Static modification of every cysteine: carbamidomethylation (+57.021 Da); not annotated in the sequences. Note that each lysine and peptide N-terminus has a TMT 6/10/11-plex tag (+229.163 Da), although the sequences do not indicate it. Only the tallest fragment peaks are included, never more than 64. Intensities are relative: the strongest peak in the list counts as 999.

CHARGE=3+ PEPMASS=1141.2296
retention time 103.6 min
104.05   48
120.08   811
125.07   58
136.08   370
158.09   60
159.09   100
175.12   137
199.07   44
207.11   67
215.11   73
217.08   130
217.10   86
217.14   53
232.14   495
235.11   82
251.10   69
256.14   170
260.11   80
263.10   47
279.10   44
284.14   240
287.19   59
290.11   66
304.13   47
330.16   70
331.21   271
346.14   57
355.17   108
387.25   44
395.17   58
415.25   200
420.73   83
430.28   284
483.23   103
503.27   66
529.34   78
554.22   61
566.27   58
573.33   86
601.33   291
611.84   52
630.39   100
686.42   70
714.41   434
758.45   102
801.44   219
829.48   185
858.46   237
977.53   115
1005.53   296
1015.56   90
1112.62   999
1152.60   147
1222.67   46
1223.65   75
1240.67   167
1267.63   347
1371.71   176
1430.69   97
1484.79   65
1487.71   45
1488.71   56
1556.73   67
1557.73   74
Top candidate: GQWLSGFFDYGSFSEIMQPWAQTVVVGR
Probability correct: 0.99
Modifications: only the fixed ones | Formula: C157[13C]4H230N37[15N]O43S | Observed mass: 3420.667 Da
Fragment ions: y10 at 1112.62, imm F at 120.08, y2 at 232.14, b4 at 714.41, imm Y at 136.08, b9 at 1267.63, b7 at 1005.53, b3 at 601.33, y4 at 430.28, y3 at 331.21, int PW at 284.14, b6 at 858.46, b5 at 801.44, b2 at 415.25, y8 at 829.48, y12 at 1371.71, int PW-CO at 256.14, y11 at 1240.67, b8 at 1152.60, y1 at 175.12, int SE at 217.08, a7 at 977.53, int PWA at 355.17, int QPWA at 483.23, y7 at 758.45, y6 at 630.39, imm W at 159.09, b10 at 1430.69, y9 at 1015.56, int SF-H2O at 217.10, a3 at 573.33, int SF at 235.11, int MQ at 260.11, y5 at 529.34, y11-NH3 at 1223.65, b12-H2O isotope at 1557.73, y2-NH3 at 215.11, int SEI at 330.16, a4 at 686.42, int DY-CO at 251.10, int SF-CO at 207.11, b12-H2O at 1556.73, y13 at 1484.79, y1-NH3 at 158.09, b1 at 287.19, b11 isotope at 1488.71, y11-H2O++ at 611.84, imm M at 104.05, int FD at 263.10, y11-H2O at 1222.67, b11 at 1487.71, int SE-H2O at 199.07, a2 at 387.25, int DY at 279.10

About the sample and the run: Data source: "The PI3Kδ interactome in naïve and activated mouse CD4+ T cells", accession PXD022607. Organism of origin: Mus musculus. Conditions of this sample: material: CD4+ T cell blasts; extract: streptavidin affinity purification; mixed: p110δ-AviTag vs control pull-down, unstimulated vs TCR-stimulated. Digested with trypsin. Recorded with HCD fragmentation (instrument: Q Exactive Plus).